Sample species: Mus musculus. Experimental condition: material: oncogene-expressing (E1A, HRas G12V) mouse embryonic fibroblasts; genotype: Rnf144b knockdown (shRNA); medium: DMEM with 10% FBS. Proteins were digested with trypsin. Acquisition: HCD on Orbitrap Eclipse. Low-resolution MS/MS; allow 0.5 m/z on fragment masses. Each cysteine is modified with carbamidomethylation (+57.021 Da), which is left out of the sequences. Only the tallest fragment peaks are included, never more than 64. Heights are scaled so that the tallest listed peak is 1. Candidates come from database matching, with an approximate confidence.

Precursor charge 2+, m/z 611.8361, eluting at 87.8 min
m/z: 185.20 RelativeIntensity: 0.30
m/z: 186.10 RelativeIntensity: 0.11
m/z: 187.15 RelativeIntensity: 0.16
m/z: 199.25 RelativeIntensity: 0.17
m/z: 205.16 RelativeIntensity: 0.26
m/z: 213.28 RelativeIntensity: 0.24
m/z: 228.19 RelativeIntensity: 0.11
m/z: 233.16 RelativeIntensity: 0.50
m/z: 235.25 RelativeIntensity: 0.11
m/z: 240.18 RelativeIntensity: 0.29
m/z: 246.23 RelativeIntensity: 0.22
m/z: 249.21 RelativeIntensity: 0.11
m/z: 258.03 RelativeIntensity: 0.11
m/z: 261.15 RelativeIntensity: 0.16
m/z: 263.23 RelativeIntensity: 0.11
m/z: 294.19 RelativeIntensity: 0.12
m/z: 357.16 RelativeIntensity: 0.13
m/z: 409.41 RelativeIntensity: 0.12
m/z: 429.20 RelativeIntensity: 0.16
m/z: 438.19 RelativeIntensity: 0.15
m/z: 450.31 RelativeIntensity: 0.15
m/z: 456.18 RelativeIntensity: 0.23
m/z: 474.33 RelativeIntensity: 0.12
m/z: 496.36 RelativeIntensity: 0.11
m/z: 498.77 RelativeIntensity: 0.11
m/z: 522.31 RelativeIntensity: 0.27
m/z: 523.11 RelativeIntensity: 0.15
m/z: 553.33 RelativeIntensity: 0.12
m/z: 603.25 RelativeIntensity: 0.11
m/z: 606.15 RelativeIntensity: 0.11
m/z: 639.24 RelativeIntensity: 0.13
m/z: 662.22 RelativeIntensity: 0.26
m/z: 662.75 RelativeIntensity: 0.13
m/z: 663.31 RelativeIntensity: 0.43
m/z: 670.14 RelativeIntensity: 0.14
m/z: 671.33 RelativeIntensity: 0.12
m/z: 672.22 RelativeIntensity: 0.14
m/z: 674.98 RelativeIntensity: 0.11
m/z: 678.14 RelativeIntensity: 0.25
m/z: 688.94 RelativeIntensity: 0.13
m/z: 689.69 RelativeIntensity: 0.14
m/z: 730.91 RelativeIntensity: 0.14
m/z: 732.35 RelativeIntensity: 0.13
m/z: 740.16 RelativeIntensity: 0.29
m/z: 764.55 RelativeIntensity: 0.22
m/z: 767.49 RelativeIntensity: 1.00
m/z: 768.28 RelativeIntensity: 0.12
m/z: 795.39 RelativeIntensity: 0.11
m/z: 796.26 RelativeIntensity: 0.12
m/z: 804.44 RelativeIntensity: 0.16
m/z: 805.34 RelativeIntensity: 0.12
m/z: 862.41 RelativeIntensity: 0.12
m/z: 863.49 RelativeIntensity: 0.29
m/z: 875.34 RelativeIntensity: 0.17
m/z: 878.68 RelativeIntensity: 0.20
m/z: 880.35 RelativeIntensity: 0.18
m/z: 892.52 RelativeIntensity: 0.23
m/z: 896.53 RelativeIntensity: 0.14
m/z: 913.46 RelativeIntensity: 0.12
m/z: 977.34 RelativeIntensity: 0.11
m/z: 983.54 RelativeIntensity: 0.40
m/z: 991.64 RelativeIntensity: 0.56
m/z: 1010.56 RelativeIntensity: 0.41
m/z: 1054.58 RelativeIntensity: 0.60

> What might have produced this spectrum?
PAASEPPVLDVK (firm, 99%)

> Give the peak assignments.
246.23  y2
474.33  y4
767.49  y7
896.53  y8
983.54  y9
1054.58  y10
240.18  b3
456.18  b5
553.33  b6
862.41  b9
228.19  y2-H2O
438.19  b5-H2O